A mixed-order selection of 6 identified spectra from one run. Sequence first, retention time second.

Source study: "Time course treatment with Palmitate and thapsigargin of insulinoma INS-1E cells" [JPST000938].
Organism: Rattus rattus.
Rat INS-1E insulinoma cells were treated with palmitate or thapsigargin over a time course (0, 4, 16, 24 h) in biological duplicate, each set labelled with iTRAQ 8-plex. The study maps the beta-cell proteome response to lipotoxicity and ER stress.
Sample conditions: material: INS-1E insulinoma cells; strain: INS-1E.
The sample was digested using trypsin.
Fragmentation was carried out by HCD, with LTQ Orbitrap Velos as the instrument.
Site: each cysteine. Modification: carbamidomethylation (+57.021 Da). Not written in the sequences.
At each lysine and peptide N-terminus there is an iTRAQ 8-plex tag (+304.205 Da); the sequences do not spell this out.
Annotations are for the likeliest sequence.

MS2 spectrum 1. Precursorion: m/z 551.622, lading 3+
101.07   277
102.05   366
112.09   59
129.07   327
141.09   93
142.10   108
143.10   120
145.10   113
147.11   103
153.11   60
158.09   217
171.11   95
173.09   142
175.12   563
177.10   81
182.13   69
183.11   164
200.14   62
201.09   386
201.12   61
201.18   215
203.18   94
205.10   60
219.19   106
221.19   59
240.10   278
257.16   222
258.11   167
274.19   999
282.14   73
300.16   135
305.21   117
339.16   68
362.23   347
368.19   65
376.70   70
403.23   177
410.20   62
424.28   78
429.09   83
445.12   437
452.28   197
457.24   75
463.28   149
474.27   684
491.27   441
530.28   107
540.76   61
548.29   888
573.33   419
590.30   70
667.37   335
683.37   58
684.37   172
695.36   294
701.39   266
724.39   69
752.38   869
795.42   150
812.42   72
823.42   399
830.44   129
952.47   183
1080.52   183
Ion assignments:
y1 +R 175.12
y2 +V 274.19
y3 +E 403.23
y4 +A 474.27
y5 +V 573.33
y6 +Q 701.39
y7 +E 830.44
b1 +G 362.23
b2 +E 491.27
b3 +G 548.29
b4 +F 695.36
b5 +G 752.38
b6 +A 823.42
b7 +E 952.47
b8 +Q 1080.52
y1-NH3 158.09
y2-NH3 257.16
y4-NH3 457.24
y6-H2O 683.37
y6-NH3 684.37
y7-H2O 812.42
b3-H2O 530.28
a2 463.28
a4 667.37
a5 724.39
a6 795.42
int. GA 129.07
int. VA 171.11
int. AE-CO 173.09
int. GF-CO 177.10
int. AE 201.09
int. GF 205.10
int. EQ-H2O 240.10
int. EQ 258.11
int. VAE-H2O 282.14
int. VAE 300.16
Imm-Q 101.07
Imm-E 102.05
Imm-R-NH3 112.09
cleaved tag 305.21
Sequences that fit:
#1 GEGFGAEQVAEVR, probability 99%
Retention time: 40.8 min

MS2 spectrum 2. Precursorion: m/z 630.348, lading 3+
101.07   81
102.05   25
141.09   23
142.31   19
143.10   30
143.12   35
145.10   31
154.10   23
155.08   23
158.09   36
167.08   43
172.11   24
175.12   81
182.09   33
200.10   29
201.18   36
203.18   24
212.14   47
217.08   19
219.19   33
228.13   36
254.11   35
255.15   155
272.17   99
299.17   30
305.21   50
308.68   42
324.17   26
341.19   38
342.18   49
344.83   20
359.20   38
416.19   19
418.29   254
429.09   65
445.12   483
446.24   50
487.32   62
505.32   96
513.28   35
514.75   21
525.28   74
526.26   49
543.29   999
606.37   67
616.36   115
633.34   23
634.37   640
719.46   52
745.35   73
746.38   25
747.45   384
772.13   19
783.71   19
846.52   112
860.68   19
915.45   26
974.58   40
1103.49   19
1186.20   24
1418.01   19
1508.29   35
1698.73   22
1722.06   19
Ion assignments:
y1 +R 175.12
y2 +P 272.17
y3 +S 359.20
y4 +S 446.24
y5 +P 543.29
y7 +SD 745.35
y9 +AV 915.45
b1 +L 418.29
b2 +S 505.32
b3 +E 634.37
b4 +L 747.45
b5 +V 846.52
b6 +Q 974.58
y1-NH3 158.09
y2-NH3 255.15
y3-H2O 341.19
y3-NH3 342.18
y5-H2O 525.28
y5-NH3 526.26
b2-H2O 487.32
b3-H2O 616.36
a3 606.37
a4 719.46
int. QA-CO 172.11
int. QA 200.10
int. SE 217.08
int. VQ 228.13
int. VQA 299.17
Imm-Q 101.07
Imm-E 102.05
cleaved tag 305.21
Sequences that fit:
#1 LSELVQAVSDPSSPR, probability 99%
Retention time: 60.2 min

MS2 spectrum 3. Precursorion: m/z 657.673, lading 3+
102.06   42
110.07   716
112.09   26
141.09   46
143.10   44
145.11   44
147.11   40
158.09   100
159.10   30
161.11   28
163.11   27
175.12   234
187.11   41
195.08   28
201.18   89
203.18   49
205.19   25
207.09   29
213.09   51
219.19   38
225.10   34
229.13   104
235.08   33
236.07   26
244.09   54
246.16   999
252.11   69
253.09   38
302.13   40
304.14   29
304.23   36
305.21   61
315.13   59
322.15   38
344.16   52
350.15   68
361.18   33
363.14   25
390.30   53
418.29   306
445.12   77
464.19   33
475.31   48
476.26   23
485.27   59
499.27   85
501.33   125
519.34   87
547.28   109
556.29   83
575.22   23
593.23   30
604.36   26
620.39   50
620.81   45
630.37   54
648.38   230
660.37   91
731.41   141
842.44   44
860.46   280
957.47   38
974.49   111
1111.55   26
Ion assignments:
y1 +R 175.12
y2 +A 246.16
y3 +D 361.18
y5 +SV 547.28
y6 +L 660.37
y7 +A 731.41
y9 +NE 974.49
b1 +L 418.29
b2 +T 519.34
b3 +E 648.38
b5 +PD 860.46
b6^2 +H 499.27
b7 +N 1111.55
b7^2 556.29
b8^2 +E 620.81
y1-NH3 158.09
y2-NH3 229.13
y3-NH3 344.16
y9-NH3 957.47
b2-H2O 501.33
b3-H2O 630.37
b5-H2O 842.44
a1 390.30
a3 620.39
int. SV 187.11
int. PD 213.09
int. DH-CO 225.10
int. NE 244.09
int. HN 252.11
int. DH 253.09
int. SVD 302.13
int. NEA 315.13
int. PDH 350.15
int. PDHN 464.19
int. PDHNE 593.23
Imm-E 102.06
Imm-H 110.07
Imm-R-NH3 112.09
cleaved tag 305.21
Sequences that fit:
#1 LTEPDHNEALSVDAR, probability 99%
Retention time: 37.7 min

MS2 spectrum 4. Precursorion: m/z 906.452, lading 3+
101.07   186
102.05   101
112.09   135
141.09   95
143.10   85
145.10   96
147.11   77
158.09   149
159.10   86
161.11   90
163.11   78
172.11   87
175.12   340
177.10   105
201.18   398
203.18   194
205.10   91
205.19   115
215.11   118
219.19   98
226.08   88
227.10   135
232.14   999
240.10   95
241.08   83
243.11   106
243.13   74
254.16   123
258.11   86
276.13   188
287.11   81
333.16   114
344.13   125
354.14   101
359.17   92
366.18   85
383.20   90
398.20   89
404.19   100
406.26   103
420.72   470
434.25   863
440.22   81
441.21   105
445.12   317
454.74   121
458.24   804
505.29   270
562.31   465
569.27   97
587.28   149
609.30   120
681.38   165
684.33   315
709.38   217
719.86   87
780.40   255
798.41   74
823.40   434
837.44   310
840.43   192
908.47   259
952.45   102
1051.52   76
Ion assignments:
y1 +R 175.12
y2 +G 232.14
y4 +PE 458.24
y5 +E 587.28
y7 +PR 840.43
y7^2 420.72
y12^2 719.86
b1 +E 434.25
b2 +A 505.29
b3 +G 562.31
b4 +F 709.38
b5 +Q 837.44
b6 +A 908.47
y1-NH3 158.09
y2-NH3 215.11
y4-H2O 440.22
y4-NH3 441.21
y5-H2O 569.27
y7-NH3 823.40
y8-NH3 952.45
y9-NH3 1051.52
a1 406.26
a4 681.38
int. GF-CO 177.10
int. GF 205.10
int. EP 227.10
int. EQ-H2O 240.10
int. QN 243.11
int. LE 243.13
int. PR 254.16
int. EQ 258.11
int. FQ 276.13
int. GFQ 333.16
int. EPR 383.20
int. AGFQ 404.19
int. PREPE 609.30
Imm-Q 101.07
Imm-E 102.05
Imm-R-NH3 112.09
Sequences that fit:
#1 EAGFQALEEQNQVEPREPEGR, probability 99%
Retention time: 44.3 min

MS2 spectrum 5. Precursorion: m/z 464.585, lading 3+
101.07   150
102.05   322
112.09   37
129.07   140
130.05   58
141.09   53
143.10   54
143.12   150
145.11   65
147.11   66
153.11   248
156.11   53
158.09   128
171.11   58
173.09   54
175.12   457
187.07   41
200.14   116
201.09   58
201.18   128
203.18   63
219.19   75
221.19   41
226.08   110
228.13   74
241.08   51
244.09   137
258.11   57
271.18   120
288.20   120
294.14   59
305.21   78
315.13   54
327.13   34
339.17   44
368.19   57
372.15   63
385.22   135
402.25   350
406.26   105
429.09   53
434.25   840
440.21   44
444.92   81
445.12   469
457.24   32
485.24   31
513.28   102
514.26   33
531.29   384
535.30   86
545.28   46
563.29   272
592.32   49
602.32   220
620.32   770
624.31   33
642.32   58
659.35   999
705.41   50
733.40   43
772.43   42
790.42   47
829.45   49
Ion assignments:
y1 +R 175.12
y2 +L 288.20
y3 +N 402.25
y4 +E 531.29
y5 +A 602.32
y6 +G 659.35
y7 +L 772.43
y8 +G 829.45
b1 +E 434.25
b2 +E 563.29
b3 +G 620.32
b4 +L 733.40
b5 +G 790.42
y1-NH3 158.09
y2-NH3 271.18
y3-NH3 385.22
y4-H2O 513.28
y4-NH3 514.26
y6-NH3 642.32
b2-H2O 545.28
a1 406.26
a2 535.30
a3 592.32
a4 705.41
int. GA-CO 101.07
int. GA 129.07
int. GL-CO 143.12
int. GL 171.11
int. AE-CO 173.09
int. EG 187.07
int. NL-CO 200.14
int. AE 201.09
int. EN-H2O 226.08
int. NL 228.13
int. EN 244.09
int. GAE 258.11
int. AEN 315.13
int. GAEN 372.15
Imm-E 102.05
Imm-R-NH3 112.09
cleaved tag 305.21
Sequences that fit:
#1 EEGLGAENLR, probability 99%
Retention time: 34.0 min

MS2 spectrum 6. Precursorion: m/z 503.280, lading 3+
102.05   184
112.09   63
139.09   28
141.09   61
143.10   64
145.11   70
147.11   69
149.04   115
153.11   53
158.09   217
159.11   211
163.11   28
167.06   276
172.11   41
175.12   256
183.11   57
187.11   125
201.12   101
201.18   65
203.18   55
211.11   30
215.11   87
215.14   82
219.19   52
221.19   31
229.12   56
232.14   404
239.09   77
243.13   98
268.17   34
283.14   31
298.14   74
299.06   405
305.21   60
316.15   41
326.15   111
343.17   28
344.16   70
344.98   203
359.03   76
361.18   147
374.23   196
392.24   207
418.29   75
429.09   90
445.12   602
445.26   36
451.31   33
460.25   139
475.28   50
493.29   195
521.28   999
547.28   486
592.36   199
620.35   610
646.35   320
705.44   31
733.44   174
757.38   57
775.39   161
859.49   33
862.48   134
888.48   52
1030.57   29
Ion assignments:
y1 +R 175.12
y2 +G 232.14
y3 +E 361.18
y4 +V 460.25
y5 +S 547.28
y6 +V 646.35
y7 +E 775.39
y8 +L 888.48
b1 +S 392.24
b2 +E 521.28
b3 +V 620.35
b4 +L 733.44
b5 +E 862.48
y1-NH3 158.09
y2-NH3 215.11
y3-H2O 343.17
y3-NH3 344.16
y7-H2O 757.38
b7-H2O 1030.57
a2 493.29
a3 592.36
a4 705.44
int. VS-CO 159.11
int. VS 187.11
int. EV-CO 201.12
int. EV-H2O 211.11
int. LE-CO 215.14
int. EV 229.12
int. LE 243.13
int. EVS-H2O 298.14
int. EVS 316.15
Imm-E 102.05
Imm-R-NH3 112.09
cleaved tag 305.21
Sequences that fit:
#1 SEVLEVSVEGR, probability 99%
Retention time: 45.7 min